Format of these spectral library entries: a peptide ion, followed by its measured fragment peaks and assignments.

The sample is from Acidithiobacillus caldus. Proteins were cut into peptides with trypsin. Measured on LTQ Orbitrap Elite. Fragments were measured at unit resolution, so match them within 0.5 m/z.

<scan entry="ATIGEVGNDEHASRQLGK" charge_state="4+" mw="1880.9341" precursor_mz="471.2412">
<mz>173.0 228.1 265.6 268.1 274.1 299.7 334.2 345.2 384.6 384.9 385.2 413.5 413.8 428.4 442.2 450.6 459.9 462.5 463.7 532.3 532.5 532.9 533.2 545.6 570.6 570.9 571.2 588.3 588.6 607.9 627.8 656.3 656.8 657.2 705.8 706.3 770.3 784.4 798.9 799.3</mz>
<intensity>6.5 3.2 2.7 13.1 3.0 3.5 3.1 3.5 15.6 32.1 15.5 13.8 32.0 26.1 11.5 9.6 11.7 14.0 23.7 18.3 19.1 77.8 30.8 14.8 100.0 74.4 37.7 10.8 9.8 7.6 6.2 10.3 10.7 4.6 4.4 8.3 3.4 3.7 3.6 3.6</intensity>
<assignment>"b2" "" "" "b3-H2O" "" "" "" "" "" "" "" "" "" "" "" "" "" "" "" "" "" "" "y15³⁺" "" "y10²⁺ or y16³⁺" "" "" "" "" "" "y11²⁺" "" "y12²⁺" "" "" "y13²⁺" "y14²⁺" "" "y15²⁺" ""</assignment>
</scan>
Conf.: 99%